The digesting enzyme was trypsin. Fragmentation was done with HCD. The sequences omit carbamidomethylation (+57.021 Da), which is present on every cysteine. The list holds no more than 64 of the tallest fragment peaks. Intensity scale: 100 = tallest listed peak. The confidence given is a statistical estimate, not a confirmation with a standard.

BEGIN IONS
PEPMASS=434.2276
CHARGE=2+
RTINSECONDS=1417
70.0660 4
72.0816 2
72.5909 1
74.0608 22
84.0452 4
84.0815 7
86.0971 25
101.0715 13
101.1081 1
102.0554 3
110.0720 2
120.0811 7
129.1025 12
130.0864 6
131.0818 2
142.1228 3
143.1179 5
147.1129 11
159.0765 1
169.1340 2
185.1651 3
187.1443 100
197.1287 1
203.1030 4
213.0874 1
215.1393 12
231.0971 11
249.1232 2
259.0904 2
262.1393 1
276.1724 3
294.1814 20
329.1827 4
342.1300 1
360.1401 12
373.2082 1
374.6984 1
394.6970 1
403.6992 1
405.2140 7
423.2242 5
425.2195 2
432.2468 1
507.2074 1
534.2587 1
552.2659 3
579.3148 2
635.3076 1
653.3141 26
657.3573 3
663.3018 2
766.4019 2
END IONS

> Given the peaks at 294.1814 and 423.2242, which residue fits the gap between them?
Measured gap 129.0428 versus residue mass 129.0426: a match to glutamate (E).

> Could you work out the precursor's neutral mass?
Using (m/z − 1.00728) × 2, the mass is 866.441 Da.

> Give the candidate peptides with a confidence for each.
#1 TLTEEFK (0.99)

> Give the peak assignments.
147.1129 (y1); 294.1814 (y2); 423.2242 (y3); 552.2659 (y4); 653.3141 (y5); 766.4019 (y6); 215.1393 (b2); 129.1025 (y1-18); 130.0864 (y1-17); 276.1724 (y2-18); 405.2140 (y3-18); 534.2587 (y4-18); 635.3076 (y5-18); 374.6984 (y6-18^2); 197.1287 (b2-18); 74.0608 (a1); 187.1443 (a2); 425.2195 (prec-18^2); 203.1030 (internal TE-28); 213.0874 (internal TE-18); 231.0971 (internal TE); 259.0904 (internal EE); 342.1300 (internal TEE-18); 360.1401 (internal TEE); 507.2074 (internal TEEF); 84.0452 (E-18 immonium); 84.0815 (K-17 immonium); 86.0971 (L/I immonium); 101.1081 (K immonium); 102.0554 (E immonium); 120.0811 (F immonium)

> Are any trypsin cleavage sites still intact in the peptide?
Missed sites: 0.

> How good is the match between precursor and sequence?
Expected m/z 434.2266; deviation +2.4 ppm.

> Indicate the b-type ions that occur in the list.
b2.